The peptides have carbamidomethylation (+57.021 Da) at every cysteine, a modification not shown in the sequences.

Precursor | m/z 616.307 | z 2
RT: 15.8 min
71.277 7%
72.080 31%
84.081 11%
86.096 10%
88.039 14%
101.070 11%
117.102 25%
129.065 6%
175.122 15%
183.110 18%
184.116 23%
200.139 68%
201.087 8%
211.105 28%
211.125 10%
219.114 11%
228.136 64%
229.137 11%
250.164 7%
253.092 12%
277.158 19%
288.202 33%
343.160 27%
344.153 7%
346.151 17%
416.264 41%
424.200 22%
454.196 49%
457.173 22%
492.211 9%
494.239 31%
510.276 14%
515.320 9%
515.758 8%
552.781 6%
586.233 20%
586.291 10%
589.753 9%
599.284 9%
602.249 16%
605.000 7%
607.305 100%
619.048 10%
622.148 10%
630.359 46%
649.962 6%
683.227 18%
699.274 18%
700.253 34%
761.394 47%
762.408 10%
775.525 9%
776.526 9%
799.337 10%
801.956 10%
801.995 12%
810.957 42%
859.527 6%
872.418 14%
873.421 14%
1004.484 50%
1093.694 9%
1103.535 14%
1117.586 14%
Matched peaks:
ion	m/z
y1	175.12
y2	288.20
y3	416.26
y5	630.36
y6	761.39
y8	1004.48
y9	1103.54
b2	228.14
b3	343.16
b5	602.25
y7-NH3	872.42
y8-NH3(2+)	494.24
b2-NH3	211.11
b4-NH3	454.20
b6-H2O	699.27
b6-NH3	700.25
b7-NH3	799.34
a1	101.07
a2	200.14
prec-H2O(2+)	607.31
imm V	72.08
imm L/I	86.10
imm D	88.04
y7-NH3 13C	873.42
Possible peptides:
1. QVDQMDVQLR	0.99
Modified residues: none

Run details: Digestion was done with trypsin. Ion dissociation was performed by CID.